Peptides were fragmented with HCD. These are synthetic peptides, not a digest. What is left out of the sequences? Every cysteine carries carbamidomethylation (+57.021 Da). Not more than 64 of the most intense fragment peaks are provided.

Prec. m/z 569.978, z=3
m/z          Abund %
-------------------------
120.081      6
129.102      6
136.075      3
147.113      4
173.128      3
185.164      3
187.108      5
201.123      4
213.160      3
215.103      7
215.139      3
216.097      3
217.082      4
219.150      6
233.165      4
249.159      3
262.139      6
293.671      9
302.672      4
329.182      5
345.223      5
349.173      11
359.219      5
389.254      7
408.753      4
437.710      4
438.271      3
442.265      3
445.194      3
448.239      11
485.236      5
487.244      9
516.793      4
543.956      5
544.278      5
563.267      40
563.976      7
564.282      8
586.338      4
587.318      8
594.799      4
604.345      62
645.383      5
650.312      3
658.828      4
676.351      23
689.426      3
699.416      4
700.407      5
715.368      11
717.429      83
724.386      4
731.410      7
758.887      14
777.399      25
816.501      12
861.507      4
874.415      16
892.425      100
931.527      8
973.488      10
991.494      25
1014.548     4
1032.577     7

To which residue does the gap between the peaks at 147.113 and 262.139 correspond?
The gap comes to 115.026. The residue that fits is aspartate (D), residue mass 115.027.

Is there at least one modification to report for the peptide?
No.

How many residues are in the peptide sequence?
The peptide is 15 residues long.

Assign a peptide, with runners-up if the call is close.
KFISQIVDTLDVSDK, 99%

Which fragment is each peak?
- 120.08: imm F
- 129.10: y1-H2O
- 147.11: y1
- 173.13: int(IS-CO)
- 185.16: int(IV-CO)
- 187.11: int(VS)
- 201.12: int(IS)
- 213.16: int(IV)
- 215.10: int(VD)
- 215.14: int(TL)
- 216.10: int(SQ)
- 217.08: int(DT)
- 262.14: y2
- 293.67: b5-H2O++
- 302.67: b5++
- 329.18: int(ISQ)
- 349.17: y3
- 359.22: b6++
- 389.25: b3
- 408.75: b7++
- 437.71: y8-H2O++
- 442.27: int(ISQI)
- 445.19: int(DTLD)
- 448.24: y4
- 487.24: y9-H2O++
- 516.79: b9++
- 544.28: y10-NH3++
- 563.27: y5
- 563.98: parent-H2O+++
- 586.34: b5-H2O
- 587.32: b5-NH3
- 604.35: b5
- 676.35: y6
- 699.42: b6-H2O
- 700.41: b6-NH3
- 717.43: b6
- 777.40: y7
- 816.50: b7
- 874.42: y8-H2O
- 892.43: y8
- 931.53: b8
- 973.49: y9-H2O
- 991.49: y9
- 1032.58: b9

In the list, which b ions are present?
b3, b5, b6, b7, b8 and b9.

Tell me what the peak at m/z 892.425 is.
m/z 892.425: y8, the last 8 residues (DTLDVSDK), charge 1+.

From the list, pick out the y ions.
y1, y2, y3, y4, y5, y6, y7, y8 and y9.